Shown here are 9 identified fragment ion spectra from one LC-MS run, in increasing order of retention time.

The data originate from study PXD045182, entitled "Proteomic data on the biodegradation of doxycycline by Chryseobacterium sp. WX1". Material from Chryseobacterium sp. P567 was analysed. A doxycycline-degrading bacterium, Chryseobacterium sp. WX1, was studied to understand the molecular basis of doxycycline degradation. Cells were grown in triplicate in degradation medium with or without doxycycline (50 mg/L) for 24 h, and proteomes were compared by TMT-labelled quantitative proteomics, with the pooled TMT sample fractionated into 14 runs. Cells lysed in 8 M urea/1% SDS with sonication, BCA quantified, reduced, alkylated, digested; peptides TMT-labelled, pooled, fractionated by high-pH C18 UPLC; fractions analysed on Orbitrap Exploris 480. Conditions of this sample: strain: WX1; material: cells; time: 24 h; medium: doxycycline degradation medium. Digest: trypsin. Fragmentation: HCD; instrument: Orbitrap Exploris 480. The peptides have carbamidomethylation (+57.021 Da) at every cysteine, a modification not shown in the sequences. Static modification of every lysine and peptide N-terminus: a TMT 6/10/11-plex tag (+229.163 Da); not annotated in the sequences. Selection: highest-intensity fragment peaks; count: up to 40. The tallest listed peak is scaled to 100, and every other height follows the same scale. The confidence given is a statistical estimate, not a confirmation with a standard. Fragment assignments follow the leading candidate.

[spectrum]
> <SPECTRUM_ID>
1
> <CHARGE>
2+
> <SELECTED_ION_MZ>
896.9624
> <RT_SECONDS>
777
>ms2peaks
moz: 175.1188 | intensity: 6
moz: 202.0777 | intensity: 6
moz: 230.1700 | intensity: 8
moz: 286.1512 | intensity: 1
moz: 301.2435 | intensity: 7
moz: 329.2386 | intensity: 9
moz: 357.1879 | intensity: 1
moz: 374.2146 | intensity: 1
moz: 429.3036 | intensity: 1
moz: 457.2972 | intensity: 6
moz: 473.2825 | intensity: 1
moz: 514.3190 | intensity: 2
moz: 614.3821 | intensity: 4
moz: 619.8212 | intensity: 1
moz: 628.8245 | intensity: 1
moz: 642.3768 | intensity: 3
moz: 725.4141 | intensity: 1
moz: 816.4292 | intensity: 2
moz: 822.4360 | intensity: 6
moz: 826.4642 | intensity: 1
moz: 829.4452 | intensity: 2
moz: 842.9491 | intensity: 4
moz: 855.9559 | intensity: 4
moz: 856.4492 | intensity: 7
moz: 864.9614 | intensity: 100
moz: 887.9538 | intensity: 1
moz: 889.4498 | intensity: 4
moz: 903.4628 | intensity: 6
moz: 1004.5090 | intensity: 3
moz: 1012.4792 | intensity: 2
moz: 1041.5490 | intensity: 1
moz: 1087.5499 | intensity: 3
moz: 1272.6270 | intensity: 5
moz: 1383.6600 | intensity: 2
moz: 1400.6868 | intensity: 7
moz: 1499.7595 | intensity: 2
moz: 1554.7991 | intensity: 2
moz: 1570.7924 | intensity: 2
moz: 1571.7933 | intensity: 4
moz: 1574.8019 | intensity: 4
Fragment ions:
y1 175.1188
whole tag 230.1700
y2-NH3 286.1512
a1 301.2435
b1 329.2386
y3-NH3 357.1879
y3 374.2146
a2 429.3036
b2 457.2972
y4 473.2825
b3 514.3190
a4 614.3821
b4 642.3768
b5-CH4SO 725.4141
y8 816.4292
b6-CH4SO 826.4642
p-CH4SO++ 864.9614
p-H2O++ 887.9538
y9 903.4628
y10 1004.5090
b9-CH4SO 1041.5490
y11-CH4SO 1087.5499
y13-CH4SO 1272.6270
y14-CH4SO 1400.6868
b14-CH4SO 1554.7991
Likeliest peptide: VQGQM(+15.99)TSGANTVAQR
P(correct): 0.99
Modified residues: oxidation on M5 | Calculated mass: 1791.9100 Da | Bonds covered: 10 of 14

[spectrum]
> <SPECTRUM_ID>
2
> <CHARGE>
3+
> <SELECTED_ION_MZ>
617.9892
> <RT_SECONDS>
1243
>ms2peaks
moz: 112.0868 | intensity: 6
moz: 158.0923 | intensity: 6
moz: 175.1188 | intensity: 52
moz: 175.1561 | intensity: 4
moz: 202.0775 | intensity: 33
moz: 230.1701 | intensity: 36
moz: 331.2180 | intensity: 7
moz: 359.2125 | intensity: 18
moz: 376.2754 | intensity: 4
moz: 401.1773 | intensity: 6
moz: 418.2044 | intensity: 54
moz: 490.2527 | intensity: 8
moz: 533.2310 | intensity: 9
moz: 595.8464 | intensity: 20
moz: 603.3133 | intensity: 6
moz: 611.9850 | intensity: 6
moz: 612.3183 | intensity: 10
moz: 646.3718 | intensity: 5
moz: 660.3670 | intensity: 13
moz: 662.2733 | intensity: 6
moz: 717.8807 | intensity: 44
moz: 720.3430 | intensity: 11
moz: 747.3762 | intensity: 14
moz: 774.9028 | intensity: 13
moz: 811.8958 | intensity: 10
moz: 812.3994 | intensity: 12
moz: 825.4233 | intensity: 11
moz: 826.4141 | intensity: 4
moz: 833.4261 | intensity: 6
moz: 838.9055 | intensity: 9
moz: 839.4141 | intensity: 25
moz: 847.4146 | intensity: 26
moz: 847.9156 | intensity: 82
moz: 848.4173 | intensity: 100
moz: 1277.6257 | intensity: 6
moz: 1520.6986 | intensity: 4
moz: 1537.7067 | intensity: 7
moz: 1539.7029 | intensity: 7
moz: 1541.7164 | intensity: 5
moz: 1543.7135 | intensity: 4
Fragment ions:
imm(R-NH3) 112.0868
y1-NH3 158.0923
y1 175.1188
whole tag 230.1701
a1 331.2180
b1 359.2125
y3-NH3 401.1773
y3 418.2044
b2 490.2527
y4 533.2310
b6++ 595.8464
p-H2O+++ 611.9850
p-NH3+++ 612.3183
b7++ 660.3670
y5 662.2733
b8++ 717.8807
b4 720.3430
y10++ 747.3762
b9++ 774.9028
b5 833.4261
Likeliest peptide: EMETLKEDNER
P(correct): 0.99
Modified residues: only the fixed ones | Calculated mass: 1850.9450 Da | Bonds covered: 9 of 10

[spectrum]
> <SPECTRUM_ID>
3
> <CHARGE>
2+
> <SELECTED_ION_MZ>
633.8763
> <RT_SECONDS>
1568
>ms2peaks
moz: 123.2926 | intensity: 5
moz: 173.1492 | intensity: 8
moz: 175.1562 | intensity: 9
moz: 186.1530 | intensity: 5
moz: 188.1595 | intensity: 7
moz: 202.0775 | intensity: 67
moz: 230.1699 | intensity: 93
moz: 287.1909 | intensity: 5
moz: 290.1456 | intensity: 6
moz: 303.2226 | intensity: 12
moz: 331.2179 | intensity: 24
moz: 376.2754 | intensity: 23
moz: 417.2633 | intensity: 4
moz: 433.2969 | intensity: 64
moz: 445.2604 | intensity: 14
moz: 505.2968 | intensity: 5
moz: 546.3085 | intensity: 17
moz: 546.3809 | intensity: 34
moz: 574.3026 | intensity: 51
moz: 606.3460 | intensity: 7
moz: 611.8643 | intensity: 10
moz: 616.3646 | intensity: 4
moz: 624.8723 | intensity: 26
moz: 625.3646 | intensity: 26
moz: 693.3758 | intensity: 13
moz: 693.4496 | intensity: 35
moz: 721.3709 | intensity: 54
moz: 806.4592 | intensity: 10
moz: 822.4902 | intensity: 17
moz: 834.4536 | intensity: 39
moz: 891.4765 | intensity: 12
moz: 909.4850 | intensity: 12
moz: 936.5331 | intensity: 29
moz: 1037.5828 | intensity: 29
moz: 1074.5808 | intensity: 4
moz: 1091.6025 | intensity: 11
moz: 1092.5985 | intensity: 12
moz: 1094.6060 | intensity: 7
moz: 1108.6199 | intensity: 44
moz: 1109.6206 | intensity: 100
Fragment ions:
whole tag 230.1699
a1 303.2226
b1 331.2179
y1 376.2754
a2 417.2633
y2 433.2969
b2 445.2604
a3 546.3085
y3 546.3809
b3 574.3026
p-H2O++ 624.8723
p-NH3++ 625.3646
a4 693.3758
y4 693.4496
b4 721.3709
a5 806.4592
y5 822.4902
b5 834.4536
b6 891.4765
y6 936.5331
Likeliest peptide: TNEFIGK
P(correct): 0.99
Modified residues: only the fixed ones | Calculated mass: 1265.7385 Da | Bonds covered: 6 of 6

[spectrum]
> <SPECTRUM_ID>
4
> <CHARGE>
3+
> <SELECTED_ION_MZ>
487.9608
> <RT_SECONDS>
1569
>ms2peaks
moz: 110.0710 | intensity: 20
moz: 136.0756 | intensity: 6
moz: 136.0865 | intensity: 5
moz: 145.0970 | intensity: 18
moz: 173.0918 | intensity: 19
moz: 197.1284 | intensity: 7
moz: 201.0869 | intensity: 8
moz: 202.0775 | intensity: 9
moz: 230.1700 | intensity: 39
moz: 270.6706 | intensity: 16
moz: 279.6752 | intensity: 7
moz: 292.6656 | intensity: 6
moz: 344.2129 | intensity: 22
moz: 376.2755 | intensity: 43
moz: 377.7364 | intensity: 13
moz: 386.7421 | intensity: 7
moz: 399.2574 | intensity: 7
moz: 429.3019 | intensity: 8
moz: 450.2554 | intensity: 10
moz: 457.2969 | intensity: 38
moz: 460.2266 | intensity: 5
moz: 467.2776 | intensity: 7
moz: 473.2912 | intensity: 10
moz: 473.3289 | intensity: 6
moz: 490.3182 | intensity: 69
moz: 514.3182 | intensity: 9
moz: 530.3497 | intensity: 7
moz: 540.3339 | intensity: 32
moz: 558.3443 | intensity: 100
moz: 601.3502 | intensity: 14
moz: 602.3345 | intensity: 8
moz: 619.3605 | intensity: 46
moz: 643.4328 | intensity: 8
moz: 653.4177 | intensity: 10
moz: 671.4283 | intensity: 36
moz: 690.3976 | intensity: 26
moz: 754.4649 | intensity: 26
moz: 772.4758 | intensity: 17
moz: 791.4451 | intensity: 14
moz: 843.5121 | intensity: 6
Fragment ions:
int(TA-CO) 145.0970
int(TA) 173.0918
int(AE) 201.0869
whole tag 230.1700
b1 344.2129
y1 376.2755
a2 429.3019
b2 457.2969
y2-NH3 473.2912
y2 490.3182
a3 530.3497
b3-H2O 540.3339
b3 558.3443
y3-H2O 601.3502
y3-NH3 602.3345
y3 619.3605
a4 643.4328
b4-H2O 653.4177
b4 671.4283
y4 690.3976
b5-H2O 754.4649
b5 772.4758
y5 791.4451
b6 843.5121
Likeliest peptide: NLTITAENK
P(correct): 0.99
Modified residues: only the fixed ones | Calculated mass: 1460.8604 Da | Bonds covered: 8 of 8

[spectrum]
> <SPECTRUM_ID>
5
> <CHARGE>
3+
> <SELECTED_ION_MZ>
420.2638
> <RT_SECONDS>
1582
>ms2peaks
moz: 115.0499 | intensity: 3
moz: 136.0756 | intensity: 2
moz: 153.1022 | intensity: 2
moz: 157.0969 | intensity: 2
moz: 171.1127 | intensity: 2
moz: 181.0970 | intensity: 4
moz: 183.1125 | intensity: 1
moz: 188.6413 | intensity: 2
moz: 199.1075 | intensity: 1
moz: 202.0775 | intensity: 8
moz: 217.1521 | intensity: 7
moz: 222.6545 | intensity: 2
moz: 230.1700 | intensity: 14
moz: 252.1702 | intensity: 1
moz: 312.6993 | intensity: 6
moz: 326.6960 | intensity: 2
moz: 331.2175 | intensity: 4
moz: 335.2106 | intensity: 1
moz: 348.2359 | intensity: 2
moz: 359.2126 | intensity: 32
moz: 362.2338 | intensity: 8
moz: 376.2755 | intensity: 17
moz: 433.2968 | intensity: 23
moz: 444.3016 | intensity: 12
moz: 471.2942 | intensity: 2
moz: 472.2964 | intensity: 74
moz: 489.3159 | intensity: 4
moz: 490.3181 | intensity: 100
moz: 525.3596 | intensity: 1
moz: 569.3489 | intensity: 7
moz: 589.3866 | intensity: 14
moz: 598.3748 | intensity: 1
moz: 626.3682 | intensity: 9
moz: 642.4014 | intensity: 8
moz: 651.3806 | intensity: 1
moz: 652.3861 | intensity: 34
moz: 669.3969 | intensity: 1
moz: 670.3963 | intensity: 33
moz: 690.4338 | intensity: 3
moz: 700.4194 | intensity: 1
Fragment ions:
int(GG) 115.0499
int(VG) 157.0969
int(PT-CO) 171.1127
int(PT-H2O) 181.0970
y1++ 188.6413
int(PT) 199.1075
y2++ 217.1521
whole tag 230.1700
a1 331.2175
b1 359.2126
y1 376.2755
y2 433.2968
a2 444.3016
b2 472.2964
y3 490.3181
b3 569.3489
y4 589.3866
a4 642.4014
b4-H2O 652.3861
b4 670.3963
y5 690.4338
Likeliest peptide: EIPTVGGK
P(correct): 0.99
Modified residues: only the fixed ones | Calculated mass: 1257.7698 Da | Bonds covered: 7 of 7

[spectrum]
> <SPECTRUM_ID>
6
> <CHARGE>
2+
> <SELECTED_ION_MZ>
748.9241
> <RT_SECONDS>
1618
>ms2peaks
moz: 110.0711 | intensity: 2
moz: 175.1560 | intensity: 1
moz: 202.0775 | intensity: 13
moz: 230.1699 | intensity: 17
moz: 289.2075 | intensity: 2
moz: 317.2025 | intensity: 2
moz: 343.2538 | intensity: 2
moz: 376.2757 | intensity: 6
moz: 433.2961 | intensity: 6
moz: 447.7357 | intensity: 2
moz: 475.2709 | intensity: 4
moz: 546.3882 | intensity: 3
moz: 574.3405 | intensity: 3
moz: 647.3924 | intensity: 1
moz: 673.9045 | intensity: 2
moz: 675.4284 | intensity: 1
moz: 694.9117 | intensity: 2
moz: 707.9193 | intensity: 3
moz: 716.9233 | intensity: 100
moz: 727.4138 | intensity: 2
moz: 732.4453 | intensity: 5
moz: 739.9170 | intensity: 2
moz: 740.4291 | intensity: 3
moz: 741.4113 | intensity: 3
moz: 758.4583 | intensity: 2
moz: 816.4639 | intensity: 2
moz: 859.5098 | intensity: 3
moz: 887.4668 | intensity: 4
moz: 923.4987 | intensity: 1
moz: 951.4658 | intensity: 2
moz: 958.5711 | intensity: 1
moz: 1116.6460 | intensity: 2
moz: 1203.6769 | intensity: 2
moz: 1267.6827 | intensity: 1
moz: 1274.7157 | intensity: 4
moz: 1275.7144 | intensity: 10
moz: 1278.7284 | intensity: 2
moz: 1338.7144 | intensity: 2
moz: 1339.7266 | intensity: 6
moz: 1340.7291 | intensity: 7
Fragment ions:
whole tag 230.1699
a1 289.2075
b1 317.2025
y1 376.2757
y2 433.2961
b3 475.2709
b4 574.3405
y4 675.4284
p-CH4SO++ 716.9233
p-H2O++ 739.9170
y5-CH4SO 758.4583
y6-CH4SO 859.5098
b7-CH4SO 887.4668
y6 923.4987
b7 951.4658
y7-CH4SO 958.5711
y9-CH4SO 1116.6460
Likeliest peptide: SGTVTM(+15.99)EIGK
P(correct): 0.90
Modified residues: oxidation on M6 | Calculated mass: 1495.8322 Da | Bonds covered: 7 of 9

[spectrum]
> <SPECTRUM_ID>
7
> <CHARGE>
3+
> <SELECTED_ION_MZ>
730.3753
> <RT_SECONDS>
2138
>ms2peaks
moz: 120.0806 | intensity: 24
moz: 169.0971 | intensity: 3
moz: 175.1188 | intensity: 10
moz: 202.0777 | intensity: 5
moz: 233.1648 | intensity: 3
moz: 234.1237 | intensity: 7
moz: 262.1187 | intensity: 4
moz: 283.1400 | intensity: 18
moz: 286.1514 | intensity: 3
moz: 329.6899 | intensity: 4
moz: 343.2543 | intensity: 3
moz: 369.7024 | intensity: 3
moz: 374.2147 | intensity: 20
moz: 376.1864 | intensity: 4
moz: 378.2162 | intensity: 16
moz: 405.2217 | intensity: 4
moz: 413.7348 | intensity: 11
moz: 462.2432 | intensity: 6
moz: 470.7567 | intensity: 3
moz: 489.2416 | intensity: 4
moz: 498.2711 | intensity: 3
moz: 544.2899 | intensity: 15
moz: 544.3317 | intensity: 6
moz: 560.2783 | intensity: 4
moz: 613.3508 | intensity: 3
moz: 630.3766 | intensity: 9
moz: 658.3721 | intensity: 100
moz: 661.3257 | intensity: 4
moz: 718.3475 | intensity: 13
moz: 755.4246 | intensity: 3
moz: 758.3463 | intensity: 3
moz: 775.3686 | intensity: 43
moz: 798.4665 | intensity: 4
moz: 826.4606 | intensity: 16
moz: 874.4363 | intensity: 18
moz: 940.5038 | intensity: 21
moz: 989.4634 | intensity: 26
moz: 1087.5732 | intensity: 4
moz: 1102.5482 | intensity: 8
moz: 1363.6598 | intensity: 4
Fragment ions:
imm(F) 120.0806
int(PA) 169.0971
y1 175.1188
int(NF-CO) 234.1237
int(NF) 262.1187
int(NPA) 283.1400
y2-NH3 286.1514
b1 343.2543
y3 374.2147
int(FLD) 376.1864
y4 489.2416
b4 544.3317
y5 560.2783
a5 630.3766
b5 658.3721
y6 661.3257
y7 718.3475
b6 755.4246
y8-NH3 758.3463
y8 775.3686
a7 798.4665
b7 826.4606
y9 874.4363
b8 940.5038
y10 989.4634
b9 1087.5732
y11 1102.5482
y13 1363.6598
Likeliest peptide: LSGGNPANFLDVGGTADAQR
P(correct): 0.99
Modified residues: only the fixed ones | Calculated mass: 2188.1075 Da | Bonds covered: 16 of 19

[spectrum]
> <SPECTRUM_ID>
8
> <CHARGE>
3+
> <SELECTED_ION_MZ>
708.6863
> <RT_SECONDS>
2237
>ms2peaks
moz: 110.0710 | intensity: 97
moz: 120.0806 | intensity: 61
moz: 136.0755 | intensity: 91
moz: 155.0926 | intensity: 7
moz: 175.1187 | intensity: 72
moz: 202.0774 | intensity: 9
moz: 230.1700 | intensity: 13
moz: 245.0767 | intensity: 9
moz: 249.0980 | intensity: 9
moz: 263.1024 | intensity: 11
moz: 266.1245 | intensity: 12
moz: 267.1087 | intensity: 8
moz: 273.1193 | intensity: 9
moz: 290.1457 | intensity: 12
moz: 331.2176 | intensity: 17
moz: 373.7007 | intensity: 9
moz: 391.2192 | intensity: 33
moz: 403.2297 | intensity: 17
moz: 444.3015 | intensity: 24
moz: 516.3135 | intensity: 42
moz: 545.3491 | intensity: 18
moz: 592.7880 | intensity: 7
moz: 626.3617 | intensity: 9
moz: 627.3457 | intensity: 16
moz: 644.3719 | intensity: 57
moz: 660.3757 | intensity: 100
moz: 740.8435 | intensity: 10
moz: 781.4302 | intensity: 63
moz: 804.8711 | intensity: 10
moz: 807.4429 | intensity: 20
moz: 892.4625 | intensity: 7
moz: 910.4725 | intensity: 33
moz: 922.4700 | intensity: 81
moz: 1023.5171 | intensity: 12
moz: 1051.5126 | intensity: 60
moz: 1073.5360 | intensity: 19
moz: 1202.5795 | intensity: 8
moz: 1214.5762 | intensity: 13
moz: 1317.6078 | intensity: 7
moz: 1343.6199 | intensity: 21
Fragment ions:
imm(H) 110.0710
imm(F) 120.0806
imm(Y) 136.0755
y1 175.1187
whole tag 230.1700
int(DE) 245.0767
int(EH-H2O) 249.0980
int(DF) 263.1024
int(HQ) 266.1245
int(EH) 267.1087
y2-NH3 273.1193
y2 290.1457
b1 331.2176
y6++ 391.2192
y3 403.2297
b2 444.3015
y4 516.3135
b3 545.3491
y9-H2O++ 592.7880
y5-H2O 626.3617
y5-NH3 627.3457
y5 644.3719
b4 660.3757
b10++ 740.8435
y6 781.4302
b11++ 804.8711
b5 807.4429
y7-H2O 892.4625
y7 910.4725
b6 922.4700
a7 1023.5171
b7 1051.5126
y8 1073.5360
y9 1202.5795
b8 1214.5762
y10 1317.6078
b9 1343.6199
Likeliest peptide: TITDFDEYEHQLLDR
P(correct): 0.99
Modified residues: only the fixed ones | Calculated mass: 2123.0374 Da | Bonds covered: 14 of 14

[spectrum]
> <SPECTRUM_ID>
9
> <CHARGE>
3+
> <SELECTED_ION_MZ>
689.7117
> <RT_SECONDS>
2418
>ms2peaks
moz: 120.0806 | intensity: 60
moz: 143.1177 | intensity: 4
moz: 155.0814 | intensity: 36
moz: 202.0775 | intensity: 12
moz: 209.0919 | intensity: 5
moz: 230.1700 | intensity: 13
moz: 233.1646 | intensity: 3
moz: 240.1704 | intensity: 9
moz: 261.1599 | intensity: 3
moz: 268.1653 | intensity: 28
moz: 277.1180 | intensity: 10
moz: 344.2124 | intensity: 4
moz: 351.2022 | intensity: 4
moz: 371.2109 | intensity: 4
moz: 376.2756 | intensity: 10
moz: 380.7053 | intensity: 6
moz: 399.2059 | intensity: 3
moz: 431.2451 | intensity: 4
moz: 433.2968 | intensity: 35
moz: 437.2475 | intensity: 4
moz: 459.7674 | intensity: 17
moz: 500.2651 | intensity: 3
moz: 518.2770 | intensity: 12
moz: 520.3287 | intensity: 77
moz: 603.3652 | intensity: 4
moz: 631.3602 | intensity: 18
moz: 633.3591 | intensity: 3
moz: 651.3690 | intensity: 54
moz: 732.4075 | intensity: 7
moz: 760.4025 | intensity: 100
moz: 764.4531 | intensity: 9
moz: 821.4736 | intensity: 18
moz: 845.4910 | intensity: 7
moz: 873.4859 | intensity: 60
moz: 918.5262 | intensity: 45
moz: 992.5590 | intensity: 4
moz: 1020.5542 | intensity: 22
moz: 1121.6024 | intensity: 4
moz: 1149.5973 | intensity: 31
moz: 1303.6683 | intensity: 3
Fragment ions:
imm(F) 120.0806
int(PG) 155.0814
whole tag 230.1700
int(IF-CO) 233.1646
int(IF) 261.1599
int(PGL) 268.1653
int(FE) 277.1180
b1 344.2124
y1 376.2756
int(PGLM) 399.2059
b2 431.2451
y2 433.2968
y7++ 459.7674
b3-H2O 500.2651
b3 518.2770
y3 520.3287
a4 603.3652
b4 631.3602
y4-H2O 633.3591
y4 651.3690
a5 732.4075
b5 760.4025
y5 764.4531
y6 821.4736
a6 845.4910
b6 873.4859
y7 918.5262
a7 992.5590
b7 1020.5542
a8 1121.6024
b8 1149.5973
b10 1303.6683
Likeliest peptide: NSSLEIFEPGLMSGK
P(correct): 0.99
Modified residues: only the fixed ones | Calculated mass: 2066.1124 Da | Bonds covered: 14 of 14